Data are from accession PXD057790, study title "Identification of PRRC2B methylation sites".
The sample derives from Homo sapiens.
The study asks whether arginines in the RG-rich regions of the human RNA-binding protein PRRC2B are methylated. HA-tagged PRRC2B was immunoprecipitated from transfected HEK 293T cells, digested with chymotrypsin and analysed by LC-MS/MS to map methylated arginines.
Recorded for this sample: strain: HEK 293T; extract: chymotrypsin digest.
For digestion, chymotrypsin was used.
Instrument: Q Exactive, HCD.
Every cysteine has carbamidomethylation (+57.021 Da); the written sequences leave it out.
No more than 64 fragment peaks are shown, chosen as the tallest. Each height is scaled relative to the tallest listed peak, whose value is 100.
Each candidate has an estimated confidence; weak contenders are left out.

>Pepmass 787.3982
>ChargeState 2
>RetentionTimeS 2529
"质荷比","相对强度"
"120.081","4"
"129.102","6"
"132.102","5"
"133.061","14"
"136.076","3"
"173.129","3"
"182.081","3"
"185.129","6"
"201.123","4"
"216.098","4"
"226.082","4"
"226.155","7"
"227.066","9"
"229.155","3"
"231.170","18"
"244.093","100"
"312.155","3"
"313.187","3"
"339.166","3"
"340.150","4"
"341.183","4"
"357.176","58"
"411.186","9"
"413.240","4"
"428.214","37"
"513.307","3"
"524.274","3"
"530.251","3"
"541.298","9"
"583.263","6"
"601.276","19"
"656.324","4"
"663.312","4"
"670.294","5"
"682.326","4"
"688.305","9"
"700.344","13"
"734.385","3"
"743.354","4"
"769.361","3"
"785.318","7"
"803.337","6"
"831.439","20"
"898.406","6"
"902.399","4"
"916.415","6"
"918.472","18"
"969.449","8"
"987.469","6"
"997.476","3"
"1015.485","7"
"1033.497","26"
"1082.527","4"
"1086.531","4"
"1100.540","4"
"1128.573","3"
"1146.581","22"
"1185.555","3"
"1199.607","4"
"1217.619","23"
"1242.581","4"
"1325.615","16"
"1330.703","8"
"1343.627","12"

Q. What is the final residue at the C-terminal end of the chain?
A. L/I (leucine or isoleucine).

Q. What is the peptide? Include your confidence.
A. DQLALDSPKGCGTVL
How sure: 99%

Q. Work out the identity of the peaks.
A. 132.102 -> y1 | 173.129 -> internal TV-CO | 185.129 -> internal LA | 201.123 -> internal TV | 216.098 -> a2 | 226.082 -> b2-H2O | 226.155 -> internal PK | 227.066 -> b2-NH3 | 231.170 -> y2 | 244.093 -> b2 | 313.187 -> internal QLA | 339.166 -> b3-H2O | 340.150 -> b3-NH3 | 357.176 -> b3 | 411.186 -> b4-NH3 | 413.240 -> internal LALD | 428.214 -> b4 | 513.307 -> a5 | 524.274 -> b5-NH3 | 541.298 -> b5 | 601.276 -> internal PKGCGT | 656.324 -> b6 | 663.312 -> b13-H2O^2+ | 734.385 -> y7 | 743.354 -> b7 | 831.439 -> y8 | 918.472 -> y9 | 1015.485 -> y10-H2O | 1033.497 -> y10 | 1128.573 -> y11-H2O | 1146.581 -> y11 | 1185.555 -> b11 | 1199.607 -> y12-H2O | 1217.619 -> y12 | 1242.581 -> b12 | 1325.615 -> b13-H2O | 1330.703 -> y13 | 1343.627 -> b13

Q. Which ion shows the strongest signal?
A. Peak m/z 244.093 -> b2: the first 2 residues (DQ), charge 1+.

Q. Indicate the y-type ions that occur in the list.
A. y1, y2, y7, y8, y9, y10, y11, y12 and y13.

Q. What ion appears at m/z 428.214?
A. What appears at m/z 428.214 is b4, namely the first 4 residues (DQLA), charge 1+.

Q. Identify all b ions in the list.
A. b2, b3, b4, b5, b6, b7, b11, b12 and b13.